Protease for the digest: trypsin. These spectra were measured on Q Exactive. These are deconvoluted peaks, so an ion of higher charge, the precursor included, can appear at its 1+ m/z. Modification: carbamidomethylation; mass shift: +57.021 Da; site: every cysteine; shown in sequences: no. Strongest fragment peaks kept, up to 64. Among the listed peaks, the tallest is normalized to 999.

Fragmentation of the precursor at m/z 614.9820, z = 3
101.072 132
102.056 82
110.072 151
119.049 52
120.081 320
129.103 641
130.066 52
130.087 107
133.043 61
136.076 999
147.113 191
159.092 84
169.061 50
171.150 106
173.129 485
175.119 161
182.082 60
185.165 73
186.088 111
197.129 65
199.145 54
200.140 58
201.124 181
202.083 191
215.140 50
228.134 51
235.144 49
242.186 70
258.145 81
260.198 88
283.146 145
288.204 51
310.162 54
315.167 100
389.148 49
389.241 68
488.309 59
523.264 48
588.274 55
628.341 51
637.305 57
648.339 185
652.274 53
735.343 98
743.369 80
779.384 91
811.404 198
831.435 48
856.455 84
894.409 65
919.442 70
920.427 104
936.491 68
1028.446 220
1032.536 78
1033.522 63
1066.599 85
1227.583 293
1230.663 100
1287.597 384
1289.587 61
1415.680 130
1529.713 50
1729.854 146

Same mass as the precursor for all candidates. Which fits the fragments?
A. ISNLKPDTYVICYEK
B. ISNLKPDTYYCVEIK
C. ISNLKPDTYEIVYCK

The answer is B. How many b and y ions match? 8 for A, 12 for B and 8 for C.

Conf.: 99%
Assignments: 102.056 is imm. E | 129.103 is y_1-H2O | 130.087 is y_1-NH3 | 133.043 is imm. C(cam) | 136.076 is imm. Y | 147.113 is y_1 | 173.129 is a_2 | 200.140 is int. NL-CO | 201.124 is b_2 | 202.083 is int. SN | 228.134 is int. NL | 242.186 is y_2-H2O | 260.198 is y_2 | 315.167 is b_3 | 389.148 is int. CVE | 389.241 is y_3 | 488.309 is y_4 | 648.339 is y_5 | 811.404 is y_6 | 1032.536 is b_9 | 1287.597 is y_10 | 1415.680 is y_11 | 1729.854 is y_14